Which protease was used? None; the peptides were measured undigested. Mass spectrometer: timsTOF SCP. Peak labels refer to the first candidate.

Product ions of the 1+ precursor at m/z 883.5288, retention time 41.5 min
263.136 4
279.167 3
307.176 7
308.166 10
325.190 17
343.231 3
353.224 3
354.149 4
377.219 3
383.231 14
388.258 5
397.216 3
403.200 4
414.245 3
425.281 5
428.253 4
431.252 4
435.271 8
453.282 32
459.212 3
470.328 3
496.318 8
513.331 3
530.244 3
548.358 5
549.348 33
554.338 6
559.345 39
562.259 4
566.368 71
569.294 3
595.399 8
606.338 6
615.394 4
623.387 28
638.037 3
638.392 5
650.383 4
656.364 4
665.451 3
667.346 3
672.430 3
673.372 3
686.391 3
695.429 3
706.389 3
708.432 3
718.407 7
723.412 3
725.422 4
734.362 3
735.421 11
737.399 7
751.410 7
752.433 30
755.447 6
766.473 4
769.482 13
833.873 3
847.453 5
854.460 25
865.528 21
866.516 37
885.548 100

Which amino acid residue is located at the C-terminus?
L/I = leucine or isoleucine.

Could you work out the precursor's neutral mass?
By the relation M = (m/z − 1.00728) × 1, M is 882.522 Da.

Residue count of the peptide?
Length: 8 residues.

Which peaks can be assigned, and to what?
325.190: b3; 425.281: a4; 428.253: int(KLGE); 431.252: y4; 435.271: b4-18; 453.282: b4; 548.358: b5-18; 549.348: b5-17; 559.345: y5; 566.368: b5; 595.399: a6; 623.387: b6; 638.392: int(PLKLGE); 672.430: y6; 752.433: b7; 769.482: y7

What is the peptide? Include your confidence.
{"NPLKLGEL": 0.99}

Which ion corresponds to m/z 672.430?
The peak at m/z 672.430 is assigned to y6, which represents the last 6 residues (LKLGEL), charge 1+.

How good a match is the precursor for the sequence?
Against the calculated m/z of 883.5247, the error is +4.6 ppm.